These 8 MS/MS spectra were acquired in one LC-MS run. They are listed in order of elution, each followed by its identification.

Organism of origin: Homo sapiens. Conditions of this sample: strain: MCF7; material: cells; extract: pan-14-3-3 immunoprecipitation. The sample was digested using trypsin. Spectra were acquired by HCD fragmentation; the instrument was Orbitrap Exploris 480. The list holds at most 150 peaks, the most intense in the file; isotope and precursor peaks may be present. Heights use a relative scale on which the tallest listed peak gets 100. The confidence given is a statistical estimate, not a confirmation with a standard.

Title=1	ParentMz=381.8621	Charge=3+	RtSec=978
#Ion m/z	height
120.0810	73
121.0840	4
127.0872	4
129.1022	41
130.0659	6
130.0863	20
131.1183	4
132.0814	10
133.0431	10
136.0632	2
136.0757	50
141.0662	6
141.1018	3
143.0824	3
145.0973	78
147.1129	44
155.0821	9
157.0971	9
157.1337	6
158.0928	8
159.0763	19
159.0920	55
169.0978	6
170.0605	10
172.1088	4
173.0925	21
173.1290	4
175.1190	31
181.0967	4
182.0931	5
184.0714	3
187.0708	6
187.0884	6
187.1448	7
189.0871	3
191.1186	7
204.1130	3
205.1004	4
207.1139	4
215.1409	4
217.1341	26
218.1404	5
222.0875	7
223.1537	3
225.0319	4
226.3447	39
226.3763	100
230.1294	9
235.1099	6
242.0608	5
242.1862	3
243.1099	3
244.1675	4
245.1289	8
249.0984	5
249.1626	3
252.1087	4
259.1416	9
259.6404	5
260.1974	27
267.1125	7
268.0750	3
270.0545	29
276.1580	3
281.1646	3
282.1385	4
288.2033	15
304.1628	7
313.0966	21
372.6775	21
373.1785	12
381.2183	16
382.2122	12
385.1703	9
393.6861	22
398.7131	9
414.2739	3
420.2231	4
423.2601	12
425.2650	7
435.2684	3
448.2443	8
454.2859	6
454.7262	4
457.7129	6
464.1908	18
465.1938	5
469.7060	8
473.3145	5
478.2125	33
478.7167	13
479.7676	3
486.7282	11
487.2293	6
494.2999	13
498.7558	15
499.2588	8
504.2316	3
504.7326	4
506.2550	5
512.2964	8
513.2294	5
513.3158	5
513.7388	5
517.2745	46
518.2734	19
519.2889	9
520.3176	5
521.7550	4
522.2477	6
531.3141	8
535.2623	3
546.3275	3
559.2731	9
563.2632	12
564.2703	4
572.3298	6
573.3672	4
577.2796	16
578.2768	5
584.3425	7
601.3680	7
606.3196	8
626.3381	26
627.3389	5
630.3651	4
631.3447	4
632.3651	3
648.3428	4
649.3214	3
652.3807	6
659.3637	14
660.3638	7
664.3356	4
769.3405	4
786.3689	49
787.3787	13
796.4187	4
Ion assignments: 175.1190 y1 +R; 288.2033 y2 +L; 435.2684 y3 +F; 218.1404 y3++; 572.3298 y4 +H; 659.3637 y5 +S; 796.4187 y6 +H; 398.7131 y6++; 498.7558 y8++ +AE; 243.1099 b4++; 158.0928 y1-NH3; 454.7262 y7-NH3++; 191.1186 a2; 120.0810 imm. F; 121.0840 imm. F isotope; 499.2588 y8++ isotope; 660.3638 y5 isotope
Best match: FAEHSHFLR
Match confidence: 0.90

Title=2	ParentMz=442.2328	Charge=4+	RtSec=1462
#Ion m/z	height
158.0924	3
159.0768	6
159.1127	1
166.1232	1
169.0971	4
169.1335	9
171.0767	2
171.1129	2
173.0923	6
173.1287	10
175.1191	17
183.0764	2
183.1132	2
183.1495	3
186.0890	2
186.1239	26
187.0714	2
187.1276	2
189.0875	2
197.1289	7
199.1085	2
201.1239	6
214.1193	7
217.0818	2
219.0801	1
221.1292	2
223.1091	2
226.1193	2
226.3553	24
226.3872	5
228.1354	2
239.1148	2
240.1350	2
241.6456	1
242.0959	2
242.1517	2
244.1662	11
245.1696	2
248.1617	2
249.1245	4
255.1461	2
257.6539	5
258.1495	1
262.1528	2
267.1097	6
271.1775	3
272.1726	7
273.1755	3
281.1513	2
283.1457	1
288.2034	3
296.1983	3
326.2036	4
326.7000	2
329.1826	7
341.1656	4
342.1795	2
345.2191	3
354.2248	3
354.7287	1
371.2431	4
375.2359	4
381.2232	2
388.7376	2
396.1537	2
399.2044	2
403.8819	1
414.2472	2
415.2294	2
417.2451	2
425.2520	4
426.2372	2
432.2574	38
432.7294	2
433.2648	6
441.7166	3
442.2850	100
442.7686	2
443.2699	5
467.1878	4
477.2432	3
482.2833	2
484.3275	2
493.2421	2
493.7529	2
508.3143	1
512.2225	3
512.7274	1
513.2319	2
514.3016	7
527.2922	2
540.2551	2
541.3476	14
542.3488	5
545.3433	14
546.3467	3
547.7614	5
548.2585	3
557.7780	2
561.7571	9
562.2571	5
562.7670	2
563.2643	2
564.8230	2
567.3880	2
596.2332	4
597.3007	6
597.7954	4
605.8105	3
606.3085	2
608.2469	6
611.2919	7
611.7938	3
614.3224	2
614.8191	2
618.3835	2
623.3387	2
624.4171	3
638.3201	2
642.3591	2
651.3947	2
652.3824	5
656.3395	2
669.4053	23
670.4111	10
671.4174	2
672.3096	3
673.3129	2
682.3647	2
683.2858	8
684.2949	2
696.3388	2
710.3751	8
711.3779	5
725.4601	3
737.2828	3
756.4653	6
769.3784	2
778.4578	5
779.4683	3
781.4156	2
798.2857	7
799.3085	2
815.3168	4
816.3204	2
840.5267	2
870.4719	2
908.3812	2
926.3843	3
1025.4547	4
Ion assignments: 175.1191 y1 +R; 288.2034 y2 +I; 375.2359 y3 +S; 432.2574 y4 +G; 545.3433 y5 +I; 840.5267 y8 +PVV; 267.1097 b2 +HE; 396.1537 b3 +E; 467.1878 b4 +A; 596.2332 b5 +E; 798.2857 b7 +SD; 926.3843 b8 +K; 512.2225 b9++ +P; 561.7571 b10++ +V; 611.2919 b11++ +V; 696.3388 b13++ +IG; 158.0924 y1-NH3; 271.1775 y2-NH3; 414.2472 y4-H2O; 415.2294 y4-NH3; 725.4601 y7-H2O; 908.3812 b8-H2O; 239.1148 a2; 296.1983 internal-PVV; 433.2648 y4 isotope; 512.7274 b9++ isotope; 546.3467 y5 isotope; 562.2571 b10++ isotope; 611.7938 b11++ isotope
Best match: HEEAESDKPVVIGSIR
Match confidence: 0.99
Looks chimeric with: TASDFITK [z=2] - 173.0923 b2; 248.1617 y2; 508.3143 y4; 623.3387 y5; 710.3751 y6; 781.4156 y7

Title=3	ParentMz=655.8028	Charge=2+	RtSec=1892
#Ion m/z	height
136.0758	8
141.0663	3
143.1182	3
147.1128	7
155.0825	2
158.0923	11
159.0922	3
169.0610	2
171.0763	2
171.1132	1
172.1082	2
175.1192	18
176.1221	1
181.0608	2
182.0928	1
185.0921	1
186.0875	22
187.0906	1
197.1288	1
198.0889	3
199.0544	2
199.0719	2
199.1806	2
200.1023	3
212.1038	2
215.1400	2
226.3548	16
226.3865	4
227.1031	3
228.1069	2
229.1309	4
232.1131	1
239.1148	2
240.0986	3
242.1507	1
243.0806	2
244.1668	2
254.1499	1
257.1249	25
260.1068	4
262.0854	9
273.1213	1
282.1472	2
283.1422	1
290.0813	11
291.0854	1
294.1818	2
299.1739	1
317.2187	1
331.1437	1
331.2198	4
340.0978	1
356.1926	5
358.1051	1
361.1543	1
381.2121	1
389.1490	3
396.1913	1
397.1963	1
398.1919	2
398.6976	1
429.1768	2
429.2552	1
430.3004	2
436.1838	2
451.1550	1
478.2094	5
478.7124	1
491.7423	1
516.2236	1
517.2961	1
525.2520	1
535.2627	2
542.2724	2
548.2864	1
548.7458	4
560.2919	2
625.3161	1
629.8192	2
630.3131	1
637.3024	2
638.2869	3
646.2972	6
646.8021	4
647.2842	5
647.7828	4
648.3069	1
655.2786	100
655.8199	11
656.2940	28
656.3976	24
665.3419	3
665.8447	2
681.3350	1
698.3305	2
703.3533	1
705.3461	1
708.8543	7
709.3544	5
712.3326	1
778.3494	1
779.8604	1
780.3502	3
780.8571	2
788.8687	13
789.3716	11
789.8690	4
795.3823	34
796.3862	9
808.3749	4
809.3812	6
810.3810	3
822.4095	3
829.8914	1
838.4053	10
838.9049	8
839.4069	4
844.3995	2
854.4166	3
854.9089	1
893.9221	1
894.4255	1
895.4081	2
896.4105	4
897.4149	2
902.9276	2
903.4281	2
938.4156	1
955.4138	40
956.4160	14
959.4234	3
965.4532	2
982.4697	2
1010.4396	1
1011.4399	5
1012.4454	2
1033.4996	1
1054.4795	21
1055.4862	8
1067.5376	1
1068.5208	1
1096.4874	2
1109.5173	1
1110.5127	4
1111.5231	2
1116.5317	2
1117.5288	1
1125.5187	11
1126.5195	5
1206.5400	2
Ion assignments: 175.1192 y1 +R; 535.2627 y4 +C(+57.02)SL; 698.3305 y5 +Y; 795.3823 y6 +P; 398.1919 y6++; 955.4138 y7 +C(+57.02); 478.2094 y7++; 1054.4795 y8 +V; 1125.5187 y9 +A; 186.0875 b2 +NA; 257.1249 b3 +A; 356.1926 b4 +V; 516.2236 b5 +C(+57.02); 778.3494 y6-NH3; 169.0610 b2-NH3; 239.1148 b3-H2O; 240.0986 b3-NH3; 158.0923 a2; 229.1309 a3; 647.2842 precursor-NH3++; 143.1182 internal-AV-CO; 171.1132 internal-AV; 232.1131 internal-VC(+57.02)-CO; 242.1507 internal-AAV; 260.1068 internal-VC(+57.02); 331.1437 internal-AVC(+57.02); 361.1543 internal-C(+57.02)SL; 136.0758 imm. Y; 176.1221 y1 isotope; 187.0906 b2 isotope; 398.6976 y6++ isotope; 478.7124 y7++ isotope; 647.7828 precursor-NH3++ isotope; 796.3862 y6 isotope; 956.4160 y7 isotope; 1055.4862 y8 isotope; 1126.5195 y9 isotope
Best match: NAAVC(+57.02)PYC(+57.02)SLR
Match confidence: 0.99

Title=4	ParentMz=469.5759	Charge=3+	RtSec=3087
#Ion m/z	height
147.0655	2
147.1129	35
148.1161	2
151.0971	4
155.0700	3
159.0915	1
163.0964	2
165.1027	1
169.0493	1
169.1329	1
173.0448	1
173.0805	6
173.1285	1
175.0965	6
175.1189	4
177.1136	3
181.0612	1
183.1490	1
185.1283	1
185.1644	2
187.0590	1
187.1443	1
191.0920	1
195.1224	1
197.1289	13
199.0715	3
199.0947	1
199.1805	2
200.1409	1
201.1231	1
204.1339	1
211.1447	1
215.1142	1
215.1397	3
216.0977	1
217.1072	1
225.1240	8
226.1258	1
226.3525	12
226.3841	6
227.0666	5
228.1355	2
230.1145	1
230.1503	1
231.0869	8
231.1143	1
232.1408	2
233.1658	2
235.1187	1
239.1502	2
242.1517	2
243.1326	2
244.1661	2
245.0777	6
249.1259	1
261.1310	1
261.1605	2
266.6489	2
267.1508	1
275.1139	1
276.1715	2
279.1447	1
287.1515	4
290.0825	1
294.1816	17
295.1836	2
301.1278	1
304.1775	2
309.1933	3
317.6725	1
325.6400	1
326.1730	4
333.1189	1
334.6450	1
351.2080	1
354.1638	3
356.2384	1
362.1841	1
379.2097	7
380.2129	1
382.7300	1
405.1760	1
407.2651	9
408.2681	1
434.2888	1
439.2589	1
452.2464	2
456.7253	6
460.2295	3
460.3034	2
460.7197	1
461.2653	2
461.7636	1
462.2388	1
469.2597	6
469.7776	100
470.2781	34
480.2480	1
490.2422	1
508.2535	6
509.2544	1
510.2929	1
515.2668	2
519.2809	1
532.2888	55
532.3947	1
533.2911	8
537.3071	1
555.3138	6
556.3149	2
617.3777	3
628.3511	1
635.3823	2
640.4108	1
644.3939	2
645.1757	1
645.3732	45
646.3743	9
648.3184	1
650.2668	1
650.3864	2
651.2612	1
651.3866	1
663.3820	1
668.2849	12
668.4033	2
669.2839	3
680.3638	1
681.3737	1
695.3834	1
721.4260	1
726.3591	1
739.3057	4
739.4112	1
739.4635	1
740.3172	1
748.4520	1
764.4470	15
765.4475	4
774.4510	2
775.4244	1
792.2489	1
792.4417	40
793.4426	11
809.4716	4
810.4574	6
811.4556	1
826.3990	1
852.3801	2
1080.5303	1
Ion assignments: 175.1189 y1 +R; 232.1408 y2 +G; 379.2097 y3 +F; 508.2535 y4 +E; 668.2849 y5 +C(+57.02); 334.6450 y5++; 1080.5303 y9; 230.1503 b2 +KT; 555.3138 b5 +PLD; 668.4033 b6 +L; 215.1142 y2-NH3; 362.1841 y3-NH3; 490.2422 y4-H2O; 650.2668 y5-H2O; 651.2612 y5-NH3; 325.6400 y5-H2O++; 309.1933 b3-H2O; 537.3071 b5-H2O; 650.3864 b6-H2O; 721.4260 b7-H2O; 380.2129 y3 isotope; 509.2544 y4 isotope; 556.3149 b5 isotope; 651.3866 b6-H2O isotope; 669.2839 y5 isotope
Best match: KTPLDLAC(+57.02)EFGR
Match confidence: 0.90

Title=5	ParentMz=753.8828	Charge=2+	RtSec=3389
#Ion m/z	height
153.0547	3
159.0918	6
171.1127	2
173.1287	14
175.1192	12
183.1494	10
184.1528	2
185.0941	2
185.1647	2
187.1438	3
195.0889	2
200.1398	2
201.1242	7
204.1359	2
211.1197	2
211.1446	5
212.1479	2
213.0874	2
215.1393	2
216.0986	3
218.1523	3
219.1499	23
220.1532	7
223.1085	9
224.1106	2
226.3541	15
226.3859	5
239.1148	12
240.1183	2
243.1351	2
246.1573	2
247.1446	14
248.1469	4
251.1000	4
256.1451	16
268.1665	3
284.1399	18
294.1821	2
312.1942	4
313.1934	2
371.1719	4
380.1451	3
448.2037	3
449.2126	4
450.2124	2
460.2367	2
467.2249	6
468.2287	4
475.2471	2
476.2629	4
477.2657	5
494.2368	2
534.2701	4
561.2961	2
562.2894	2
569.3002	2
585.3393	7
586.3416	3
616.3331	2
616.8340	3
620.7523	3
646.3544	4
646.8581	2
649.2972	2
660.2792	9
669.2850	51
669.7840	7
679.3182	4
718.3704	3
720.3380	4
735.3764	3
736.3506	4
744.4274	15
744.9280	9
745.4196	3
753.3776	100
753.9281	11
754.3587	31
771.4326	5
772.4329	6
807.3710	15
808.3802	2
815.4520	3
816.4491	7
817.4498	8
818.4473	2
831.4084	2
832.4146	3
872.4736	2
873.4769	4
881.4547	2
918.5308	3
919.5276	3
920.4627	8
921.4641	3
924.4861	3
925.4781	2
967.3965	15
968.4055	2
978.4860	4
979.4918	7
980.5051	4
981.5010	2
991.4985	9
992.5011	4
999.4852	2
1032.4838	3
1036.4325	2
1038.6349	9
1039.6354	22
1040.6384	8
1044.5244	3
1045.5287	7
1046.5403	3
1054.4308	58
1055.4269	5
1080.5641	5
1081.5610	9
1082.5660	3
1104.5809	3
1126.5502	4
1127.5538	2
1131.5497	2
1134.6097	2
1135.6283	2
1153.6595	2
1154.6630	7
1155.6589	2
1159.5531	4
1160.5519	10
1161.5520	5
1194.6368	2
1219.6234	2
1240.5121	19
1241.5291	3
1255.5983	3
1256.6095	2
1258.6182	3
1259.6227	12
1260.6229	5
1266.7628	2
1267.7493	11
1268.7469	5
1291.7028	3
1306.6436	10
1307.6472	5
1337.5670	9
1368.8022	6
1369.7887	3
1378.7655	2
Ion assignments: 175.1192 y1 +R; 494.2368 y4 +FGD; 679.3182 y6 +NA; 807.3710 y7 +Q; 920.4627 y8 +L; 991.4985 y9 +A; 1104.5809 y10 +L; 1306.6436 y12 +SD; 201.1242 b2 +TV; 569.3002 b6-H2O; 924.4861 b9-H2O; 173.1287 a2; 808.3802 y7 isotope; 921.4641 y8 isotope; 992.5011 y9 isotope; 1307.6472 y12 isotope
Best match: TVSDLALQNAFGDR
Match confidence: 0.90
Looks chimeric with: GLPWSC(+57.02)SADEVMR [z=2] - 171.1127 b2; 268.1665 b3; 534.2701 y4; 649.2972 y5; 720.3380 y6; 967.3965 y8; 1054.4308 y9; 1240.5121 y10; 1337.5670 y11

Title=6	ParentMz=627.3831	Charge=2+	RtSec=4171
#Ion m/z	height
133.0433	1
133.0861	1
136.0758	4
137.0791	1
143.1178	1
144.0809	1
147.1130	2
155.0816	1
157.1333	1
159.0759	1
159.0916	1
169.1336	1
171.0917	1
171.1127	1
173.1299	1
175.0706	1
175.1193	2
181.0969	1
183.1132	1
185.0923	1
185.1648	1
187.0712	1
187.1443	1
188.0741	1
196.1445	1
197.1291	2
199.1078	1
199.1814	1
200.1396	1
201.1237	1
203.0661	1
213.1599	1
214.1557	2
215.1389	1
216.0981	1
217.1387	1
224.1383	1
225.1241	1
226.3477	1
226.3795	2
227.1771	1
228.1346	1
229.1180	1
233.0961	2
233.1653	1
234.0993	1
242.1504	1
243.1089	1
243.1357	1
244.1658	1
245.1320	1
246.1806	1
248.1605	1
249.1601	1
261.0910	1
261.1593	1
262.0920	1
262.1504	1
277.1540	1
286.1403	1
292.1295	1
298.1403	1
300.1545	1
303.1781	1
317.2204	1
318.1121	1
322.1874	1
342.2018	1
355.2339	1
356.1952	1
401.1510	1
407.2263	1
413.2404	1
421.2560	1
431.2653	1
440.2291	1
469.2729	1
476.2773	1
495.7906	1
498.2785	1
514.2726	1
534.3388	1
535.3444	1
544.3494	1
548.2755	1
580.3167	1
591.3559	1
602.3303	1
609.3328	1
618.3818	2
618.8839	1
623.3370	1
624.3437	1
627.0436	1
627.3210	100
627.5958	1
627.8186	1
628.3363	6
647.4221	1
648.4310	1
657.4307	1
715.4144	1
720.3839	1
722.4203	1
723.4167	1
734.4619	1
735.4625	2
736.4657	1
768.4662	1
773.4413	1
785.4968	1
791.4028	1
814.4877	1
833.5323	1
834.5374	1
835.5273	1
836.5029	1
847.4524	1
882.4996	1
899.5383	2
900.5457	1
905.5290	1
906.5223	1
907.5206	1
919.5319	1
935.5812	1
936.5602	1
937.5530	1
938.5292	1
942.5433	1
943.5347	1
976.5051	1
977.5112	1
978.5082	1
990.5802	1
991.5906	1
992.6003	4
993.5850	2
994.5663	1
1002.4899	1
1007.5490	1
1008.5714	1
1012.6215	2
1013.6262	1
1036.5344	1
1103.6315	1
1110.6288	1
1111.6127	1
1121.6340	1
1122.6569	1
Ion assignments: 147.1130 y1 +K; 246.1806 y2 +V; 317.2204 y3 +A; 431.2653 y4 +N; 544.3494 y5 +L; 657.4307 y6 +I; 785.4968 y7 +Q; 899.5383 y8 +N; 1012.6215 y9 +L; 242.1504 b2 +QL; 355.2339 b3 +L; 469.2729 b4 +N; 937.5530 b8; 1008.5714 b9 +A; 768.4662 y7-NH3; 882.4996 y8-NH3; 224.1383 b2-H2O; 225.1241 b2-NH3; 580.3167 b5-NH3; 919.5319 b8-H2O; 990.5802 b9-H2O; 214.1557 a2; 618.3818 precursor-H2O++; 356.1952 internal-LNQ; 618.8839 precursor-H2O++ isotope; 900.5457 y8 isotope; 1013.6262 y9 isotope
Best match: QLLNQILNAVK
Match confidence: 0.99
Looks chimeric with: MEGTVSLLVFR [z=2] - 175.1193 y1; 261.0910 b2; 318.1121 b3; 322.1874 y2; 421.2560 y3; 734.4619 y6; 833.5323 y7

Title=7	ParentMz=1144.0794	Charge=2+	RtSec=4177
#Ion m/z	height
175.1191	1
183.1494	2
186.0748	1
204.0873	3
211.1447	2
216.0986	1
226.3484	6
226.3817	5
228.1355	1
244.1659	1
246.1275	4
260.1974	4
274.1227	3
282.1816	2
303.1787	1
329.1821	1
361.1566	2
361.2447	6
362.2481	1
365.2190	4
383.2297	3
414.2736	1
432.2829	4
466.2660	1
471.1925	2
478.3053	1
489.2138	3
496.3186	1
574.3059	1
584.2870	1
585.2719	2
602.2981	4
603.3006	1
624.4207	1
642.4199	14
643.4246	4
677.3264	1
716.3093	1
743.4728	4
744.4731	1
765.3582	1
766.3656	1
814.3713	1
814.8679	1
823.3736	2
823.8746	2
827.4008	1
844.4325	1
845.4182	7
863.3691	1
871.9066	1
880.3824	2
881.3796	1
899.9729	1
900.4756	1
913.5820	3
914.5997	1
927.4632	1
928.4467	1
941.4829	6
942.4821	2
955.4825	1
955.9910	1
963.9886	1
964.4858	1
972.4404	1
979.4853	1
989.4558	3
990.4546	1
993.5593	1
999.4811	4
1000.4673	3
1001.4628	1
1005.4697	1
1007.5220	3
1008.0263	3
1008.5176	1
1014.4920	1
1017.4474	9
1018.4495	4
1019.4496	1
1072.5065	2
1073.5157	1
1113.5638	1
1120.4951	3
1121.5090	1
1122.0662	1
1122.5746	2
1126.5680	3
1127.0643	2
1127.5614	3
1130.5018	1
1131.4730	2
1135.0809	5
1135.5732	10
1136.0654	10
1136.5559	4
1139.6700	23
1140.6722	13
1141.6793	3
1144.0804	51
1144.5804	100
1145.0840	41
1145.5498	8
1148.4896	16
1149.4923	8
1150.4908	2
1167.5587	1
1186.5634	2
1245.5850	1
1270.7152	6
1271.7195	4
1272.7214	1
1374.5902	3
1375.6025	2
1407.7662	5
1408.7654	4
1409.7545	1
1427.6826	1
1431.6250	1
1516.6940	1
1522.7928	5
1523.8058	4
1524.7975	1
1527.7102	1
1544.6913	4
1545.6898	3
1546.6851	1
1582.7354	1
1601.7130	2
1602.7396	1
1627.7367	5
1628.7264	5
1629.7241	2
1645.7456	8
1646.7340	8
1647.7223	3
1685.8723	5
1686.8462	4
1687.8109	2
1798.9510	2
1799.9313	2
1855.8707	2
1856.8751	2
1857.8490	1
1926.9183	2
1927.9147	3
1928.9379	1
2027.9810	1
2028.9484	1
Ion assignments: 260.1974 y2 +LK; 361.2447 y3 +T; 432.2829 y4 +A; 642.4199 y6 +PL; 743.4728 y7 +T; 913.5820 y9 +GL; 1139.6700 y11 +PE; 1270.7152 y12 +M; 1407.7662 y13 +H; 1522.7928 y14 +D; 1685.8723 y15 +Y; 1798.9510 y16 +L; 899.9729 y16++; 963.9886 y17++ +Q; 1007.5220 y18++ +S; 274.1227 b2 +C(+57.02)L; 361.1566 b3 +S; 489.2138 b4 +Q; 602.2981 b5 +L; 765.3582 b6 +Y; 880.3824 b7 +D; 1017.4474 b8 +H; 1148.4896 b9 +M; 1374.5902 b11 +PE; 1431.6250 b12 +G; 716.3093 b12++; 1544.6913 b13 +L; 1645.7456 b14 +T; 823.3736 b14++; 871.9066 b15++ +P; 1855.8707 b16 +L; 928.4467 b16++; 1926.9183 b17 +A; 2027.9810 b18 +T; 1014.4920 b18++; 414.2736 y4-H2O; 624.4207 y6-H2O; 955.4825 y17-NH3++; 584.2870 b5-H2O; 585.2719 b5-NH3; 863.3691 b7-NH3; 1131.4730 b9-NH3; 1627.7367 b14-H2O; 814.3713 b14-H2O++; 1005.4697 b18-H2O++; 246.1275 a2; 574.3059 a5; 989.4558 a8; 1120.4951 a9; 1516.6940 a13; 1135.0809 precursor-H2O++; 1135.5732 precursor-NH3++; 1144.0804 precursor++; 183.1494 internal-PL-CO; 211.1447 internal-PL; 216.0986 internal-SQ; 282.1816 internal-PLA; 329.1821 internal-LSQ; 383.2297 internal-TPLA; 362.2481 y3 isotope; 603.3006 b5 isotope; 643.4246 y6 isotope; 744.4731 y7 isotope; 766.3656 b6 isotope; 814.8679 b14-H2O++ isotope; 823.8746 b14++ isotope; 881.3796 b7 isotope; 900.4756 y16++ isotope; 955.9910 y17-NH3++ isotope; 964.4858 y17++ isotope; 990.4546 a8 isotope; 1008.0263 y18++ isotope; 1018.4495 b8 isotope; 1019.4496 b8 2nd isotope; 1136.0654 precursor-NH3++ isotope; 1140.6722 y11 isotope; 1141.6793 y11 2nd isotope; 1144.5804 precursor++ isotope; 1145.0840 precursor++ 2nd isotope; 1149.4923 b9 isotope; 1150.4908 b9 2nd isotope; 1271.7195 y12 isotope; 1272.7214 y12 2nd isotope; 1375.6025 b11 isotope; 1408.7654 y13 isotope; 1523.8058 y14 isotope; 1524.7975 y14 2nd isotope; 1545.6898 b13 isotope; 1546.6851 b13 2nd isotope; 1628.7264 b14-H2O isotope; 1629.7241 b14-H2O 2nd isotope; 1856.8751 b16 isotope; 1927.9147 b17 isotope
Best match: C(+57.02)LSQLYDHMPEGLTPLATLK
Match confidence: 0.99

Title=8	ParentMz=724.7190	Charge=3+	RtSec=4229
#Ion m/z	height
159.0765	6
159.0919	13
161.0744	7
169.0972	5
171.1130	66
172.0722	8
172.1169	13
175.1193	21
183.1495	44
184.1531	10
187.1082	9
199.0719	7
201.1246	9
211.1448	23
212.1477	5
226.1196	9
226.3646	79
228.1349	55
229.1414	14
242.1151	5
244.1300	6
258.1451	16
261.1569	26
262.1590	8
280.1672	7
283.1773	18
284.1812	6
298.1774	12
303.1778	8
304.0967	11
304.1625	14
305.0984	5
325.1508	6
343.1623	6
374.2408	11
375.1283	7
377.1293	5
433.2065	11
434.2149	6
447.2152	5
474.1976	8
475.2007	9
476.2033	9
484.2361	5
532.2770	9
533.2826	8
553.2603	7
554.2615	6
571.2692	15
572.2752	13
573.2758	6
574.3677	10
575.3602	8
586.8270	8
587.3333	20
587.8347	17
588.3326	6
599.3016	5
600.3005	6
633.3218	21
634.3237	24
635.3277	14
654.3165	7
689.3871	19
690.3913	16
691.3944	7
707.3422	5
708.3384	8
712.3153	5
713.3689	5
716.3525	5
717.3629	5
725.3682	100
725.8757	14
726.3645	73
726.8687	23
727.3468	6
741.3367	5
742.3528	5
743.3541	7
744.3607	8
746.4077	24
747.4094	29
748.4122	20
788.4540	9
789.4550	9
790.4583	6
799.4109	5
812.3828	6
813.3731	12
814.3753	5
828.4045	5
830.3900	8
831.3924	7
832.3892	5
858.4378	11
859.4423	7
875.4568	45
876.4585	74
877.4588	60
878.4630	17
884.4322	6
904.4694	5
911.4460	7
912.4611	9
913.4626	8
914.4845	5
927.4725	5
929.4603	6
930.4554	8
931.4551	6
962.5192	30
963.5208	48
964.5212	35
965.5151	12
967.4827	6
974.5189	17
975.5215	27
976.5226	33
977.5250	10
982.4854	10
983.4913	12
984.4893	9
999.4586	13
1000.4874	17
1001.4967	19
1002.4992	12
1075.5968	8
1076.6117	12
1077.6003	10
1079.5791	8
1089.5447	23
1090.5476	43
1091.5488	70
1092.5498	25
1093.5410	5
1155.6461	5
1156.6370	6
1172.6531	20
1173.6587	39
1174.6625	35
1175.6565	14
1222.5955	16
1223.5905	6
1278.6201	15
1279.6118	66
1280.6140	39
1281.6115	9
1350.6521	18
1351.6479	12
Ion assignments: 261.1569 y2 +NK; 374.2408 y3 +I; 574.3677 y5 +SL; 689.3871 y6 +D; 788.4540 y7 +V; 962.5192 y9 +SS; 1075.5968 y10 +L; 1172.6531 y11 +P; 586.8270 y11++; 171.1130 b2 +VA; 258.1451 b3 +S; 600.3005 b7; 828.4045 b9 +ID; 929.4603 b10 +T; 1000.4874 b11 +A; 244.1300 y2-NH3; 1155.6461 y11-NH3; 911.4460 b10-H2O; 982.4854 b11-H2O; 172.1169 b2 isotope; 262.1590 y2 isotope; 690.3913 y6 isotope; 691.3944 y6 2nd isotope; 789.4550 y7 isotope; 790.4583 y7 2nd isotope; 1001.4967 b11 isotope; 1002.4992 b11 2nd isotope
Best match: VASPGSTIDTAPLSSVDSLINK
Match confidence: 0.99
Looks chimeric with: VAGMDVELTVEER [z=2] - 175.1193 y1; 228.1349 b3; 304.1625 y2; 433.2065 y3; 532.2770 y4; 633.3218 y5; 746.4077 y6; 974.5189 y8; 1089.5447 y9